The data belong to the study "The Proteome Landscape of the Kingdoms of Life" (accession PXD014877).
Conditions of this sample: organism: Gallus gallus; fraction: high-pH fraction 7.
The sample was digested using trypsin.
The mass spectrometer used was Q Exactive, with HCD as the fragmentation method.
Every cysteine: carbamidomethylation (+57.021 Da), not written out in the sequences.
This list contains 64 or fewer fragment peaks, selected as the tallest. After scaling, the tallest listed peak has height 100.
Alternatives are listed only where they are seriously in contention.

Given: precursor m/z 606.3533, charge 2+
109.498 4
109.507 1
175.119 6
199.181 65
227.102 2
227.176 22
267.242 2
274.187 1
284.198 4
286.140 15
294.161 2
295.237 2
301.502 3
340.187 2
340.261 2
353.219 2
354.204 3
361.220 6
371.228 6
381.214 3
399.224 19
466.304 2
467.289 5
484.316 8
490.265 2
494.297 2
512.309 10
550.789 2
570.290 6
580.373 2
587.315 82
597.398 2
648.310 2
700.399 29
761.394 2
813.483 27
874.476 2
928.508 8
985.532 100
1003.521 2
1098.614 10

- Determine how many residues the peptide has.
  The peptide is 11 residues long.

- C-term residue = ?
  R (arginine).

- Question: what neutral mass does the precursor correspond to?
  1210.692 Da; that is (m/z − 1.00728) times 2.

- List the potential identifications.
  LLGDLLPESVR, probability 99%

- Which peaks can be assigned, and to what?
  y1 at 175.12, y2 at 274.19, y3 at 361.22, y4 at 490.27, y5 at 587.32, y5++ at 294.16, y6 at 700.40, y7 at 813.48, y8 at 928.51, y9 at 985.53, y10 at 1098.61, b2 at 227.18, b3 at 284.20, b4 at 399.22, b5 at 512.31, y5-NH3 at 570.29, b4-H2O at 381.21, b5-H2O at 494.30, a2 at 199.18, a4 at 371.23, a5 at 484.32, internal PE at 227.10, internal LGD at 286.14
Further peaks fit a co-eluting peptide: LPELLETGWR [z=2] - b3 at 340.19, y5 at 648.31, y6 at 761.39, y7 at 874.48, y8 at 1003.52